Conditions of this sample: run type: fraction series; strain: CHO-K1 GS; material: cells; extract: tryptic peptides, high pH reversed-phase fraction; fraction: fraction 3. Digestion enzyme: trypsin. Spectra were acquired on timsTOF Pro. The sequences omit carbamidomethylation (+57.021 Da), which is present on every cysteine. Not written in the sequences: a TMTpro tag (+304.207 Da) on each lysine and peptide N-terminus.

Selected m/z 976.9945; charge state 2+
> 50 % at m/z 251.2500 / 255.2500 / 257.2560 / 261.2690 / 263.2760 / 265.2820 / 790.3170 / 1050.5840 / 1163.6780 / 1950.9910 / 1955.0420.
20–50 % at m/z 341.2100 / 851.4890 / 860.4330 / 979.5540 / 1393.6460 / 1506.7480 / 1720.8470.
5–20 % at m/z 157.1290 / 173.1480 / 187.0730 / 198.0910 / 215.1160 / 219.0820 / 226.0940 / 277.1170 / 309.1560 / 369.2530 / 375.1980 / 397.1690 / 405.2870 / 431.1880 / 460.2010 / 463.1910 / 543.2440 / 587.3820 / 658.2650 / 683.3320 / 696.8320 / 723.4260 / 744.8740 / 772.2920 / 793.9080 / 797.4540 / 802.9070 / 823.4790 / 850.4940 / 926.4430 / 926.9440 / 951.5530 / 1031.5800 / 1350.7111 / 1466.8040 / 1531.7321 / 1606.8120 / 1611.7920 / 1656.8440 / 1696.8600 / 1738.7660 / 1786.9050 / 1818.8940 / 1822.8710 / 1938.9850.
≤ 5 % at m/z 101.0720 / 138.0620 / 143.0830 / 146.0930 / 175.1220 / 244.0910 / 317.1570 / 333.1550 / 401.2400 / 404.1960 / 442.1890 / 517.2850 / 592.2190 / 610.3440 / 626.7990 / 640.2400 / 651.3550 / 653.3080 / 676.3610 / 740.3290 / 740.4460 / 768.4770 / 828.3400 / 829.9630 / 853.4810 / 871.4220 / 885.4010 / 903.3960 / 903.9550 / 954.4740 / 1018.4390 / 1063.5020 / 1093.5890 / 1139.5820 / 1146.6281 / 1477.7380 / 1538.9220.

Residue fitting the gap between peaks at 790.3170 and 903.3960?
The peaks are 113.0790 apart, matching leucine or isoleucine (L/I) with residue mass 113.0841.

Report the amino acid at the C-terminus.
Asparagine [N].

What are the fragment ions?
m/z 592.2190: y5
m/z 790.3170: y7 +PT
m/z 903.3960: y8 +L
m/z 610.3440: b3 +FSA
m/z 723.4260: b4 +L
m/z 851.4890: b5 +Q
m/z 979.5540: b6 +Q
m/z 1050.5840: b7 +A
m/z 1163.6780: b8 +L
m/z 772.2920: y7-18
m/z 885.4010: y8-18
m/z 1146.6281: b8-17
m/z 951.5530: a6
m/z 442.1890: PTEN internal
m/z 658.2650: PTENTD internal

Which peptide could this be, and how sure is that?
- FSALQQALPTENTDN: 98%

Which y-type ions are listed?
y5, y7 and y8.